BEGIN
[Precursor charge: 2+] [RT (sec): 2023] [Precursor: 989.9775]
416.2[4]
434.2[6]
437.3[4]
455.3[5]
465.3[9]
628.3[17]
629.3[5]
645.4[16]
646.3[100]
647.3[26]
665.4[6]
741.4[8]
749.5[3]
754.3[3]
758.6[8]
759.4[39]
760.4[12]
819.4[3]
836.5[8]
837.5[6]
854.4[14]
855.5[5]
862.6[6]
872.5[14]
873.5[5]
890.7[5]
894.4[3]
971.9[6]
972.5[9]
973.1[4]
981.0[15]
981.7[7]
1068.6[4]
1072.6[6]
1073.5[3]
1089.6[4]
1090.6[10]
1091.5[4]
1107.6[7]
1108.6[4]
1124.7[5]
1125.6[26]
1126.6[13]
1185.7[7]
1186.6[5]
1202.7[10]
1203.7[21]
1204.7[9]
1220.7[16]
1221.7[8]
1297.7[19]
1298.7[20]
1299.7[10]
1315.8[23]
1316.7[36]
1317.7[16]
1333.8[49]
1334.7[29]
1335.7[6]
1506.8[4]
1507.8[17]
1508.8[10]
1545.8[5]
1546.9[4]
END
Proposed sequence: QQNTPIGDGPVLLPDN(deam)HY
Estimated probability: 90%
Molecular formula: C87H131N23O30
Calculated mass: 1977.9432 Da
Mass error: -1.4 ppm
Cleavages seen: 8 of 17
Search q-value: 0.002
Species: Aequorea victoria
Assignments:
646.3,y5
1333.8,b13
759.4,y6
1316.7,b13-NH3
1334.7,b13 isotope
1125.6,y10
647.3,y5 isotope
1315.8,b13-H2O
1203.7,b12-NH3
1297.7,y12
1507.8,y14
628.3,y5-H2O
1220.7,b12
1317.7,b13-NH3 isotope
981.0,parent-H2O²⁺
872.5,y7
854.4,b8
1126.6,y10 isotope
760.4,y6 isotope
1508.8,y14 isotope
1090.6,b11-NH3
1202.7,b12-H2O
1204.7,b12-NH3 isotope
1221.7,b12 isotope
836.5,b8-H2O
741.4,y6-H2O
665.4,b6-NH3
434.2,y3
455.3,b4-NH3
1545.8,b15
873.5,y7 isotope
1068.6,y9
1091.5,b11-NH3 isotope
416.2,y3-H2O
1089.6,b11-H2O
1546.9,b15 isotope
894.4,b9-NH3

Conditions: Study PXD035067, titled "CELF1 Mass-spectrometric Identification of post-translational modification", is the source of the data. The sample was taken from Homo sapiens. Recorded for this sample: strain: MCF-10A; material: cells, GFP-CELF1 immunoprecipitate gel band; genotype: overexpression of GFP-tagged wild-type CELF1; extract: chymotrypsin digest. Cleaved with chymotrypsin. Spectra were acquired by CID fragmentation; the instrument was Orbitrap Fusion Lumos. Fragments were measured at unit resolution, so match them within 0.5 m/z.